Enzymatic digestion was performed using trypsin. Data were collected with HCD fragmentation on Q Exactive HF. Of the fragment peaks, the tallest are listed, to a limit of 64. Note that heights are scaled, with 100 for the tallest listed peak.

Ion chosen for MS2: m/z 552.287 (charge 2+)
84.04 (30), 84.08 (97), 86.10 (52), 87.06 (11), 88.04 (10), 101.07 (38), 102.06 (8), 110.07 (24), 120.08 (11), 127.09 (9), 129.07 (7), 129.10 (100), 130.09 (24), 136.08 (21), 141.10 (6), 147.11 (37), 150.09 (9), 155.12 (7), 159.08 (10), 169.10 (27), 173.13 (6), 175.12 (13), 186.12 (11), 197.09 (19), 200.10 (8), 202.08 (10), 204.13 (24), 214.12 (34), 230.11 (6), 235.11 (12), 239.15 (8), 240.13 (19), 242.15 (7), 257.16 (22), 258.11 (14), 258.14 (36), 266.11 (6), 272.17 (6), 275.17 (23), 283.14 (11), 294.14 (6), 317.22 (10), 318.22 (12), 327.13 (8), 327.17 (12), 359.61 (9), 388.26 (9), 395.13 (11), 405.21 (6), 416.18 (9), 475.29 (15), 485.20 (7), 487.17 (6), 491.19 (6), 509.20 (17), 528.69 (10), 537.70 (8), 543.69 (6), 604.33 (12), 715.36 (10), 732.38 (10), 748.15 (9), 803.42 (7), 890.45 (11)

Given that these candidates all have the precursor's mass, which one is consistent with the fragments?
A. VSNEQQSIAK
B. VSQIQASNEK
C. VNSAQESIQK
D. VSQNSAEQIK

VNSAQESIQK, listed as C. The b and y ions that match come to 2 for A, 1 for B, 9 for C and 2 for D.

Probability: 99%
Fragment matches: 84.04 -> imm. E-18, 84.08 -> imm. K-17, 86.10 -> imm. L/I, 87.06 -> imm. N, 101.07 -> imm. Q, 102.06 -> imm. E, 129.10 -> y1-18, 130.09 -> y1-17, 147.11 -> y1, 186.12 -> a2, 197.09 -> b2-17, 214.12 -> b2, 257.16 -> y2-18, 258.14 -> y2-17, 275.17 -> y2, 283.14 -> b3-18, 388.26 -> y3, 416.18 -> SAQE internal, 475.29 -> y4, 604.33 -> y5, 715.36 -> y6-17, 732.38 -> y6, 803.42 -> y7, 890.45 -> y8